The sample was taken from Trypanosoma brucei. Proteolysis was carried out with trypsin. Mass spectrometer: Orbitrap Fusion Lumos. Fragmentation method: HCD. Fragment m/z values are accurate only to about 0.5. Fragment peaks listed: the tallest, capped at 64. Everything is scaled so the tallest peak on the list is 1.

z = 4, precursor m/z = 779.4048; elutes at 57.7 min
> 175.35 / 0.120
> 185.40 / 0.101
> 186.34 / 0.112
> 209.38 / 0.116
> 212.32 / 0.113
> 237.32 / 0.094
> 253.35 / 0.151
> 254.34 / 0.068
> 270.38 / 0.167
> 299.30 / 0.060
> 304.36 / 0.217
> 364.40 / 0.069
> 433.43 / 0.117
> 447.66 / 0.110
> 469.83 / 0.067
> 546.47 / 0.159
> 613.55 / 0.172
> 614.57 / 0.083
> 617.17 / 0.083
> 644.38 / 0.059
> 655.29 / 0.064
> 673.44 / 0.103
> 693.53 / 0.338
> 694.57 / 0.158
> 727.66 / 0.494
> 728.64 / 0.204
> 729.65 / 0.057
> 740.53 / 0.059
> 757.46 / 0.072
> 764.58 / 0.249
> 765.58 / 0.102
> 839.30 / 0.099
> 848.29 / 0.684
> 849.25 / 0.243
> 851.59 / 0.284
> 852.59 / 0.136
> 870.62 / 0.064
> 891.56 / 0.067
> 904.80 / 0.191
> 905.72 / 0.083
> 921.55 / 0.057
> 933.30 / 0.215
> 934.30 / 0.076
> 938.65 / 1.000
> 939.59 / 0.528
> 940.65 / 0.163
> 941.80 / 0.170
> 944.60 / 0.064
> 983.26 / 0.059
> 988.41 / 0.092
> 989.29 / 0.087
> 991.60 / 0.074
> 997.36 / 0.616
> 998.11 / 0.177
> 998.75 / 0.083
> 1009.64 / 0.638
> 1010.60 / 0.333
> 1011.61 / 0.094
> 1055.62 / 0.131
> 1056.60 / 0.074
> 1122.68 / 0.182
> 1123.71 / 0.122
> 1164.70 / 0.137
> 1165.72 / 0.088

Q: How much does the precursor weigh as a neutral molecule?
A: Neutral mass: 3113.590 Da; formula: (m/z − 1.00728) × 4.

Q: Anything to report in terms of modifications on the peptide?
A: No, none.

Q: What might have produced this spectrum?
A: {"IRPFVNPNPEKGETDIGQLASSAFLEER": "firm"}

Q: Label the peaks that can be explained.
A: [(175.35, "y1"), (304.36, "y2"), (433.43, "y3"), (546.47, "y4"), (693.53, "y5"), (764.58, "y6"), (851.59, "y7"), (1009.64, "y9"), (1122.68, "y10"), (270.38, "b2"), (613.55, "b5"), (727.66, "b6"), (364.40, "b6++"), (1164.70, "b10"), (848.29, "b15++"), (904.80, "b16++"), (933.30, "b17++"), (997.36, "b18++"), (921.55, "y8-NH3"), (991.60, "y9-H2O"), (253.35, "b2-NH3"), (839.30, "b15-H2O++"), (988.41, "b18-H2O++"), (938.65, "y8 or b8"), (614.57, "b5 isotope"), (694.57, "y5 isotope"), (728.64, "b6 isotope"), (765.58, "y6 isotope"), (852.59, "y7 isotope"), (1010.60, "y9 isotope"), (1123.71, "y10 isotope"), (1165.72, "b10 isotope")]